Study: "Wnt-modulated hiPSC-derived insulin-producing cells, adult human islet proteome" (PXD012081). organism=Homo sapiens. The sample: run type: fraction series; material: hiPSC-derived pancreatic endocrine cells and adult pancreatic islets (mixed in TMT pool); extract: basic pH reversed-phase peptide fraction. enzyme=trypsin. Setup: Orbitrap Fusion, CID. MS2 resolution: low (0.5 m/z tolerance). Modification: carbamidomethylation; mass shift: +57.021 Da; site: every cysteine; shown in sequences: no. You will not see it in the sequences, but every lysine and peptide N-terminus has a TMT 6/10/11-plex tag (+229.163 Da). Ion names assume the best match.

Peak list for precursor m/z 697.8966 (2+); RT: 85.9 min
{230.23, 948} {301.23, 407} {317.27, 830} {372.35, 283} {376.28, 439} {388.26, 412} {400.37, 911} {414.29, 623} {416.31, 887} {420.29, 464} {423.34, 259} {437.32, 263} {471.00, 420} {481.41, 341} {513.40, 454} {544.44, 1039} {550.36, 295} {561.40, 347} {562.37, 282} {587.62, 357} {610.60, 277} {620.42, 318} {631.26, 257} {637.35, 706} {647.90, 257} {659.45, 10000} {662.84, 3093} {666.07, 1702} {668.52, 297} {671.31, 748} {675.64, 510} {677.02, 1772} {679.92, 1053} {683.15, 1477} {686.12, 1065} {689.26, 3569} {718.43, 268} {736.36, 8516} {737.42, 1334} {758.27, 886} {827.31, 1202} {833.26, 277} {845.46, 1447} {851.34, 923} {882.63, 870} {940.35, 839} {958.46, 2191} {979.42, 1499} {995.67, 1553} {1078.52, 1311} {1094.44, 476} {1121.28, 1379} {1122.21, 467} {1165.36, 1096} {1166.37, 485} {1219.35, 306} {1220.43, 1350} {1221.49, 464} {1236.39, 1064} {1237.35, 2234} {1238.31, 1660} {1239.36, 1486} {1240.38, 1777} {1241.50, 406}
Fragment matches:
437.32	y3 +YVR
550.36	y4 +L
637.35	y5 +S
736.36	y6 +V
851.34	y7 +D
979.42	y8 +Q
1078.52	y9 +V
317.27	b1 +S
416.31	b2 +V
544.44	b3 +Q
659.45	b4 +D
758.27	b5 +V
845.46	b6 +S
958.46	b7 +L
1220.43	b9 +YV
420.29	y3-NH3
620.42	y5-NH3
718.43	y6-H2O
833.26	y7-H2O
827.31	b6-H2O
940.35	b7-H2O
388.26	a2
631.26	a4
689.26	parent-H2O++
737.42	y6 iso1
1221.49	b9 iso1
Proposed peptides:
- SVQDVSLYVR (99%)
Modifications: only the fixed ones
Elemental formula: C59[13C]4H104N15[15N]O19
Monoisotopic mass: 1393.7768 Da
Mass error: +1.3 ppm
Matched intensity: 55%
Bond coverage: 8 of 9
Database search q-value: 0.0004
Source protein: Sacsin (SACS, Q9NZJ4)
Neutral mass: 1393.779 Da